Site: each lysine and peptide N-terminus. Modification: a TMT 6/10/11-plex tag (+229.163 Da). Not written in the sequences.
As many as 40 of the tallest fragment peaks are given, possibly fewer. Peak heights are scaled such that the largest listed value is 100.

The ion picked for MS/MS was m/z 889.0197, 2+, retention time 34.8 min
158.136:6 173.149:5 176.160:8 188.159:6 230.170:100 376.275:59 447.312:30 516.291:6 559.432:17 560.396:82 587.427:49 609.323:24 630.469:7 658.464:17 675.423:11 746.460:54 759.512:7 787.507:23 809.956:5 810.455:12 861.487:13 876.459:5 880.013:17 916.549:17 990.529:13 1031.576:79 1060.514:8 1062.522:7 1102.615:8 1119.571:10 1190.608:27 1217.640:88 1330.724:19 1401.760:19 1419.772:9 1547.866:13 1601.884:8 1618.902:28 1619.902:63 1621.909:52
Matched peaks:
m/z 230.170: cleaved tag
m/z 1217.640: b7
m/z 560.396: y3
m/z 1031.576: b5
m/z 376.275: y1
m/z 746.460: y5
m/z 587.427: b1
m/z 447.312: y2
m/z 1190.608: y9
m/z 609.323: b7++
m/z 787.507: b3
m/z 1401.760: b9
m/z 1330.724: b8
m/z 916.549: b4
m/z 658.464: b2
m/z 559.432: a1
m/z 880.013: parent-H2O++
m/z 861.487: y6
m/z 990.529: y7
m/z 675.423: y4
m/z 1119.571: y8
m/z 1102.615: b6
m/z 759.512: a3
m/z 630.469: a2
m/z 516.291: b5++
Candidate sequences: {"KAEEDADLAK": "high, 99%"}
Mods: only the fixed ones
Mass error: +0.6 ppm
Backbone bonds with an ion: 9 of 9
Measured neutral mass: 1776.025 Da

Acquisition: Biological source: Drosophila melanogaster. Sample conditions: run type: fraction series; strain: w1118; material: thorax (skeletal muscle), male; mixed conditions: age 1 week and 8 weeks; fraction: 6. Proteolysis was carried out with trypsin. The instrument was Orbitrap Fusion, and the fragmentation method was HCD.